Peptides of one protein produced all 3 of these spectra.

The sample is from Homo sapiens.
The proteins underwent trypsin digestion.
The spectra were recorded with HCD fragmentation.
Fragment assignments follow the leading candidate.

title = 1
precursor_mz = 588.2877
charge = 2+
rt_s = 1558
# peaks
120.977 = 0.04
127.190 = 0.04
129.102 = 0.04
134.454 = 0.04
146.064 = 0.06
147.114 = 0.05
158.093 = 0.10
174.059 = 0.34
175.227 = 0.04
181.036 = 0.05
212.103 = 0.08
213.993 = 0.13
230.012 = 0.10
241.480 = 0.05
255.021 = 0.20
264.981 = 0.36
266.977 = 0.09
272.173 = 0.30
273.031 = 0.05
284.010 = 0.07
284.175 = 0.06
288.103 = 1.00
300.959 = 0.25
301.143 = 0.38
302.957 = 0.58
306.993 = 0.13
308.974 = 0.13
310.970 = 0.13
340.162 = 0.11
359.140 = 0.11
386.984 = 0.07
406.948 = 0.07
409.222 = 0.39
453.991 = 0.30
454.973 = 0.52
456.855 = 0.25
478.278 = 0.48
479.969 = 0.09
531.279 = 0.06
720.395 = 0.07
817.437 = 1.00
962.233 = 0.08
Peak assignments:
147.114 y_1
284.175 y_2
478.278 y_4
817.437 y_7
409.222 y_7^2+
174.059 b_1
288.103 b_2
359.140 b_3
129.102 y_1-H2O
146.064 a_1
212.103 int. PN
340.162 int. PNQ
First choice: (ac)-MNAPNQPPHK (prob. 99%)

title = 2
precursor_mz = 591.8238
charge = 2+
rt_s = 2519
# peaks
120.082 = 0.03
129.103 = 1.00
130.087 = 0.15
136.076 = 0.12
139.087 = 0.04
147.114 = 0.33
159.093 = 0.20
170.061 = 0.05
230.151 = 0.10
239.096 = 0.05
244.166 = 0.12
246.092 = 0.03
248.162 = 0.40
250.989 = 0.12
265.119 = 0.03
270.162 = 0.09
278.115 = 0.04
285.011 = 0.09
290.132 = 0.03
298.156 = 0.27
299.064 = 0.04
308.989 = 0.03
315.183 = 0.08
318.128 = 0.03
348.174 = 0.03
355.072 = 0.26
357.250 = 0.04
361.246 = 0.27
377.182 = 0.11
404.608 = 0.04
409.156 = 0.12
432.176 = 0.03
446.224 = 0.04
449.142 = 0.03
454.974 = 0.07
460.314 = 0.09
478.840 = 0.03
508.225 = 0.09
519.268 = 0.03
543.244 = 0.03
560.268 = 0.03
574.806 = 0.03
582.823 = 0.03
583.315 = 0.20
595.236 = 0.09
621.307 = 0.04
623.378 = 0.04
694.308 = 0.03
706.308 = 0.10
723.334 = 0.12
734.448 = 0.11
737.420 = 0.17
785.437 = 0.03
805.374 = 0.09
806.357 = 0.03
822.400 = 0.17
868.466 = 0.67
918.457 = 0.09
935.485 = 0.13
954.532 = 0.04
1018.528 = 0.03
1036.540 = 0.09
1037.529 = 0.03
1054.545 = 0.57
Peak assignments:
147.114 y_1
248.162 y_2
361.246 y_3
460.314 y_4
623.378 y_5
737.420 y_6
868.466 y_7
1054.545 y_8
315.183 b_2
446.224 b_3
560.268 b_4
723.334 b_5
822.400 b_6
935.485 b_7
1036.540 b_8
129.103 y_1-H2O
130.087 y_1-NH3
230.151 y_2-H2O
519.268 y_8-NH3^2+
298.156 b_2-NH3
543.244 b_4-NH3
706.308 b_5-NH3
805.374 b_6-NH3
918.457 b_7-NH3
1018.528 b_8-H2O
582.823 precursor-H2O^2+
583.315 precursor-NH3^2+
246.092 int. MN
278.115 int. NY
290.132 int. WM-CO
318.128 int. WM
377.182 int. NYV
409.156 int. MNY
508.225 int. MNYV
595.236 int. WMNY
136.076 Y immonium
159.093 W immonium
First choice: KWMNYVLTK (prob. 99%)

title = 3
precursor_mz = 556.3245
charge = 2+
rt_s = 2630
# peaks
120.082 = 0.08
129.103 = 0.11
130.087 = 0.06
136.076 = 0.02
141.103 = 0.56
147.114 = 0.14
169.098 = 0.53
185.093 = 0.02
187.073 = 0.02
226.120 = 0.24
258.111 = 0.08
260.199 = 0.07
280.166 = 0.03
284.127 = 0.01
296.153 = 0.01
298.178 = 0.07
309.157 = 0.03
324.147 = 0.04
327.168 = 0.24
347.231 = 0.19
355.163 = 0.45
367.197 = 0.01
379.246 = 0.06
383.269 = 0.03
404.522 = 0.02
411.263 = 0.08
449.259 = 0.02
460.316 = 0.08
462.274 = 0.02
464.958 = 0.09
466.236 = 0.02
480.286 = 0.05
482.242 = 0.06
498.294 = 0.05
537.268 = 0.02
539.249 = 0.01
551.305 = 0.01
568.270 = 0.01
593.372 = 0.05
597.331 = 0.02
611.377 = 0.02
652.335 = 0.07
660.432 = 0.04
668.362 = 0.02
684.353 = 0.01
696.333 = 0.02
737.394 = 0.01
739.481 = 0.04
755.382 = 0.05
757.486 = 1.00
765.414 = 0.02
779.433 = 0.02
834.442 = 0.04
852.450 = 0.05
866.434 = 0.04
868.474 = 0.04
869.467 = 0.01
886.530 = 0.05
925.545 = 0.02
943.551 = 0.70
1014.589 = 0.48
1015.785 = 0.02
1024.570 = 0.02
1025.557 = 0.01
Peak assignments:
147.114 y_1
260.199 y_2
347.231 y_3
460.316 y_4
660.432 y_6
757.486 y_7
379.246 y_7^2+
886.530 y_8
943.551 y_9
1014.589 y_10
169.098 b_2
226.120 b_3
355.163 b_4
539.249 b_6
652.335 b_7
765.414 b_8
852.450 b_9
129.103 y_1-H2O
130.087 y_1-NH3
739.481 y_7-H2O
925.545 y_9-H2O
834.442 b_9-H2O
141.103 a_2
327.168 a_4
185.093 int. PS
187.073 int. GE
258.111 int. AGE
280.166 int. PSL-H2O
284.127 int. GEP
298.178 int. PSL
411.263 int. PSLL
498.294 int. PSLLS
611.377 int. PSLLSI
First choice: PAGEPSLLSIK (prob. 99%)

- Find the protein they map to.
  Mitogen-activated protein kinase kinase kinase 4 (MAP3K4, Q9Y6R4).